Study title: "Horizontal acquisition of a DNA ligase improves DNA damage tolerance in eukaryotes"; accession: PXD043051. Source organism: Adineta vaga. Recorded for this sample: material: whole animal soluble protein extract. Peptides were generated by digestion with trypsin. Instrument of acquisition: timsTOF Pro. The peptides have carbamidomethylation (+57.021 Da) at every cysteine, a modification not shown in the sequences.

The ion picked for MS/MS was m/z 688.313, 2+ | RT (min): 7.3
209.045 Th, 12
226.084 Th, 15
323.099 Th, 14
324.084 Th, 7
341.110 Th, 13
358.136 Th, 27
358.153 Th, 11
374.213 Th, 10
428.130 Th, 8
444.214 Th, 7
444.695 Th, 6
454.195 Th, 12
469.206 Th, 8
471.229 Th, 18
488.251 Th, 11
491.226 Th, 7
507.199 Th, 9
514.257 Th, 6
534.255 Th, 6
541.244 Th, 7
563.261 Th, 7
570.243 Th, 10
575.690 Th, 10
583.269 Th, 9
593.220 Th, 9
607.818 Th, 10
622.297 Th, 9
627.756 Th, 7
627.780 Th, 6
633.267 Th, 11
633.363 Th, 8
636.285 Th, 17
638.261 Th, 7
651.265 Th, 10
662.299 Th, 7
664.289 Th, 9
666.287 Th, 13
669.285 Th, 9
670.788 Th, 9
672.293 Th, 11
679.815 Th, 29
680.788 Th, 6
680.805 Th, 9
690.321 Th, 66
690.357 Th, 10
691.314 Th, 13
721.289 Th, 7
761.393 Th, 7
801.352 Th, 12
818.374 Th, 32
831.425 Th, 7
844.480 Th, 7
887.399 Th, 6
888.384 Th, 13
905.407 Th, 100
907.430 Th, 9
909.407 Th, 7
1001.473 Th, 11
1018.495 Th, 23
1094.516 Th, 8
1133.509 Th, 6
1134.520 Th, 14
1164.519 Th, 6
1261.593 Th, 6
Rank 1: NQDLSQSDNQAR (confidence 99%)
PTMs: none; Theoretical neutral mass: 1374.6124 Da; Matched intensity: 51%; Bonds covered: 8 of 11; Precursor neutral mass: 1374.611 Da; Order not shown by the fragments: S7-D8, Q10-R12
What each peak is:
| m/z | ion |
|---|---|
| 374.213 | y3 +QAR |
| 488.251 | y4 +N |
| 690.321 | y6 +SD |
| 818.374 | y7 +Q |
| 905.407 | y8 +S |
| 1018.495 | y9 +L |
| 1133.509 | y10 +D |
| 1261.593 | y11 +Q |
| 358.136 | b3 +NQD |
| 471.229 | b4 +L |
| 888.384 | b8 |
| 672.293 | y6-H2O |
| 801.352 | y7-NH3 |
| 887.399 | y8-H2O |
| 444.695 | y8-NH3++ |
| 1001.473 | y9-NH3 |
| 622.297 | y11-H2O++ |
| 226.084 | b2-NH3 |
| 341.110 | b3-NH3 |
| 454.195 | b4-NH3 |
| 669.285 | b6-NH3 |